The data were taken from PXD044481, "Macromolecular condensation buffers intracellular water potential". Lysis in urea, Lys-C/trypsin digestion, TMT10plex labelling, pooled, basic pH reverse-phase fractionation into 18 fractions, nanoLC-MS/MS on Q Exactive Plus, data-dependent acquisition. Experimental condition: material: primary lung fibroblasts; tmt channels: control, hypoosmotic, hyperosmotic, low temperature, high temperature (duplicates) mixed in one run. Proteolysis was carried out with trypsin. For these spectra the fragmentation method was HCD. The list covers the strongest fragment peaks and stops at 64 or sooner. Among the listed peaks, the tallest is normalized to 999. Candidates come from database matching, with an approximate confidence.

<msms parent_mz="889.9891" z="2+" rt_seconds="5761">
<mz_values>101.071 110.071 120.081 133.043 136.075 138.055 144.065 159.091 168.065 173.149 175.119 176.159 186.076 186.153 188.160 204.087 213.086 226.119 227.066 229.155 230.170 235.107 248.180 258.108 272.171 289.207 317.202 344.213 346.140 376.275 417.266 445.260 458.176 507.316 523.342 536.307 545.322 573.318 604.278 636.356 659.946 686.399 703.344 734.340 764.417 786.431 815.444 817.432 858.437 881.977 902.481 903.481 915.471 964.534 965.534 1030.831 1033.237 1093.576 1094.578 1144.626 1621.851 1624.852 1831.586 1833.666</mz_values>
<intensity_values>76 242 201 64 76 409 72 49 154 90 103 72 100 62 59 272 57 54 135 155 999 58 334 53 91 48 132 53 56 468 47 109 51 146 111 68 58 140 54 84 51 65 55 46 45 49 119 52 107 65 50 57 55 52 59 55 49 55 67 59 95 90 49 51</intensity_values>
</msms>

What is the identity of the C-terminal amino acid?
Lysine [K].

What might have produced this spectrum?
(+229.16)-SQQLESLQEMK(+229.16)
P(correct): 99%

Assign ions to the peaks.
376.275 -> y1 | 507.316 -> y2 | 636.356 -> y3 | 764.417 -> y4 | 964.534 -> y6 | 1093.576 -> y7 | 317.202 -> b1 | 445.260 -> b2 | 573.318 -> b3 | 686.399 -> b4 | 815.444 -> b5 | 902.481 -> b6 | 289.207 -> a1 | 417.266 -> a2 | 545.322 -> a3 | 101.071 -> immonium Q | 230.170 -> cleaved tag | 903.481 -> b6 isotope | 965.534 -> y6 isotope | 1094.578 -> y7 isotope

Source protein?
Rab GTPase-binding effector protein 1 (Rabep1, O35551), residues 766 to 776.

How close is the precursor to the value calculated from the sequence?
The computed m/z is 889.9898; the error is therefore -0.7 ppm.

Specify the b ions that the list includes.
b1, b2, b3, b4, b5 and b6.